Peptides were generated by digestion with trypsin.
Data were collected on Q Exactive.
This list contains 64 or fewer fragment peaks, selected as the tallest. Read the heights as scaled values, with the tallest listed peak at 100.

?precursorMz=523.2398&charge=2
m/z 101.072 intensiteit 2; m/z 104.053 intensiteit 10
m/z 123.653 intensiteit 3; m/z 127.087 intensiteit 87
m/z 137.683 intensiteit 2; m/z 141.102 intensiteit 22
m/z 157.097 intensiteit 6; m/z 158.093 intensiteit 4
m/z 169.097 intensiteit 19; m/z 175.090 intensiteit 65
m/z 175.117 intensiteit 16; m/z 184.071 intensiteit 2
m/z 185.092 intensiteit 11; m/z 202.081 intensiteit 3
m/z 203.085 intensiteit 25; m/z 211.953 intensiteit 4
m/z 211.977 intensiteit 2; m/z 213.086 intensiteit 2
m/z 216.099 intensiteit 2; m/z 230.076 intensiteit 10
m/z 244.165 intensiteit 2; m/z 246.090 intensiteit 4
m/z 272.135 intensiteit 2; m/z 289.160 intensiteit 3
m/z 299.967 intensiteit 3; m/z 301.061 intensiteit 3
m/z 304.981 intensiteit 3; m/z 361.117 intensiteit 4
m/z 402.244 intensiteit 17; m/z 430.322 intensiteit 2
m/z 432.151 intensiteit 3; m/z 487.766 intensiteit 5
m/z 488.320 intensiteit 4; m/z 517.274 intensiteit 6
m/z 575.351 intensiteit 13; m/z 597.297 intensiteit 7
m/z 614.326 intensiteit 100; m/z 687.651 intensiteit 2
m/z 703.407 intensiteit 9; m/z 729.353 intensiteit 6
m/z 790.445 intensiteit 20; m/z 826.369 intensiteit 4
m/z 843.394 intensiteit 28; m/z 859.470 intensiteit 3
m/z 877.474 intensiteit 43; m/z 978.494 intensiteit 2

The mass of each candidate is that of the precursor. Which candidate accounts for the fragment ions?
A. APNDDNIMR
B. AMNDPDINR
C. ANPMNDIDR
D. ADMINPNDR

B fits best.

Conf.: 0.99
Peak assignments: 614.326 y5 | 175.090 a2 | 843.394 y7 | 203.085 b2 | 402.244 y3 | 175.117 y1 | 185.092 internal DP-CO | 230.076 internal ND | 104.053 M immonium | 597.297 y5-NH3 | 729.353 y6 | 517.274 y4 | 246.090 internal MN | 158.093 y1-NH3 | 826.369 y7-NH3 | 361.117 internal MND | 289.160 y2 | 202.081 internal ND-CO | 432.151 b4 | 272.135 y2-NH3 | 213.086 internal DP